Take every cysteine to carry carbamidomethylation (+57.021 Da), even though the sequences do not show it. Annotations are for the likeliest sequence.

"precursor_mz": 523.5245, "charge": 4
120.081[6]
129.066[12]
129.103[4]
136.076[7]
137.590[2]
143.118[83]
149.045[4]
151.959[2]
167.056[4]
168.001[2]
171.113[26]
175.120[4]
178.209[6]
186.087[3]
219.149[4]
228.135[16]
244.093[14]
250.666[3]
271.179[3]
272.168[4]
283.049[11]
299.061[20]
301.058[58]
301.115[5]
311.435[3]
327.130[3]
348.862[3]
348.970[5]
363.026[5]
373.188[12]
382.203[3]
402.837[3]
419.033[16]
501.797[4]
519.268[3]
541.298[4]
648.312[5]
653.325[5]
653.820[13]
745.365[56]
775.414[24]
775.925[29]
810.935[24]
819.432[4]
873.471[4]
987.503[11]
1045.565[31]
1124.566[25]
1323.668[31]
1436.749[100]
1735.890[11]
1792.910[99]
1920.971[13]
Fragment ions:
175.12 y1 +R
272.17 y2 +P
648.31 y6
745.37 y7 +P
373.19 y7 2+
873.47 y8 +K
987.50 y9 +N
1124.57 y10 +H
1323.67 y12 +QA
1436.75 y13 +L
775.41 y14 2+ +L
810.94 y15 2+ +A
1735.89 y16 +D
1792.91 y17 +G
1920.97 y19 +GA
171.11 b2 +GL
228.14 b3 +G
653.33 y12-H2O 2+
653.82 y12-NH3 2+
143.12 a2
519.27 prec-NH3 4+
129.07 int GA
186.09 int GAG
244.09 int AGD
301.12 int GAGD
ID: GLGAGDALLQAHNKPSSAMPR
Probability: 99%
Modified residues: none; Chemical formula: C88H147N29O28S; Theoretical neutral mass: 2090.0691 Da; Mass error: -0.1 ppm; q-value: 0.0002; Protein: Aminopeptidase W07G4.4 (LOC113506144, A0A7E5WVD4); Position in protein: 434-454; Species: Trichoplusia ni; Neutral mass: 2090.069 Da; Residues the ladder does not order: G1-L2, Q10-A11, S16-M19

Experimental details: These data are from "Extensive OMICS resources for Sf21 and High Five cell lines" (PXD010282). Species in the dataset: Spodoptera frugiperda and Trichoplusia ni. Digestion: trypsin. Fragment m/z values are singly charged equivalents where a charge could be assigned, and as recorded otherwise.